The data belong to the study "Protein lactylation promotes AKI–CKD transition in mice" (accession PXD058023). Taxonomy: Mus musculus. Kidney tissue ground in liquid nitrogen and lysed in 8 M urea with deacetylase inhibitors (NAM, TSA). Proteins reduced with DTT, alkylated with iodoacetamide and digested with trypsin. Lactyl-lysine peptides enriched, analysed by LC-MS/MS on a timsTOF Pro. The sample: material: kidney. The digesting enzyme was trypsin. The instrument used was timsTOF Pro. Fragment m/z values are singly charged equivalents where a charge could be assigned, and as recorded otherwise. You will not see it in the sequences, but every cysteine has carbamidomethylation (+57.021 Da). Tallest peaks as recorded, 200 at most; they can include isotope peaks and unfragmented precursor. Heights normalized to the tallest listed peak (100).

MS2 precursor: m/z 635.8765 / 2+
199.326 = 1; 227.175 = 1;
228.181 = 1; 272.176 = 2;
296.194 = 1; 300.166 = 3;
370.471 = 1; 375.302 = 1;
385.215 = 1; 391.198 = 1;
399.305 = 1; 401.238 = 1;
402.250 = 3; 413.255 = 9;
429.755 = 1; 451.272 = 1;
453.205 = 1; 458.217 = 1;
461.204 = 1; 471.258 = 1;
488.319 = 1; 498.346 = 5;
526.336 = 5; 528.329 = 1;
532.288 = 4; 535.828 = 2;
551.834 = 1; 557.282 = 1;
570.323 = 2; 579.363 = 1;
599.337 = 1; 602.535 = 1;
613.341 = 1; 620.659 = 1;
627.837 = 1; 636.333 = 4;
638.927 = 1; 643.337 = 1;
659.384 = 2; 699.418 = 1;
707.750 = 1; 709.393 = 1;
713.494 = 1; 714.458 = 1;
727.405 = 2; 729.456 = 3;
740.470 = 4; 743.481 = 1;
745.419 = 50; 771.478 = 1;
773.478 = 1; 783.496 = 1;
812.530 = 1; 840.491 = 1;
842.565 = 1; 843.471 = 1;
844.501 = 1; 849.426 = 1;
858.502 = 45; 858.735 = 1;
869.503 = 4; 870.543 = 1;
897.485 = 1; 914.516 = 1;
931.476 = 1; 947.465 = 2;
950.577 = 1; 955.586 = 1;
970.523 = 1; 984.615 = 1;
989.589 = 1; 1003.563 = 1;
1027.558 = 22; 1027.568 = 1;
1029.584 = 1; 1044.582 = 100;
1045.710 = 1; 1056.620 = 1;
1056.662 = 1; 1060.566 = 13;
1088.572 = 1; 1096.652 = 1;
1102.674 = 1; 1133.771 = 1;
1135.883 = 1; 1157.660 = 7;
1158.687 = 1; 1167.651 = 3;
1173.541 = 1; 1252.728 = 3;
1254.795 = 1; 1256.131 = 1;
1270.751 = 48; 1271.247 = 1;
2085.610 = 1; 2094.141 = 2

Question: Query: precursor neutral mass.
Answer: Result 1269.738 Da; calc: (m/z − 1.00728) × 2.

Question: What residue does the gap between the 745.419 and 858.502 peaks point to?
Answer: The gap is 113.083, which matches leucine or isoleucine (L/I), residue mass 113.084.

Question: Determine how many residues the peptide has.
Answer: Residues: 9.

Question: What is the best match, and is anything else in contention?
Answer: LLWLK(hib)ENLR
Assignment confidence: very likely, 90%

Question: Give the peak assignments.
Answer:
1044.582: y7
745.419: y5
1270.751: precursor
858.502: y6
1027.558: y7-NH3
413.255: b3
1157.660: y8
526.336: b4
498.346: a4
740.470: b5
869.503: b6
402.250: y3
727.405: y5-H2O
840.491: y6-H2O
227.175: b2
429.755: y6++
385.215: y3-NH3

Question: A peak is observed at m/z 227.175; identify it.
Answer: Ion: b2. m/z: 227.175. Corresponds to the first 2 residues (LL), charge 1+.

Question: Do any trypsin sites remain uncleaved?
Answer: Missed cleavages: none.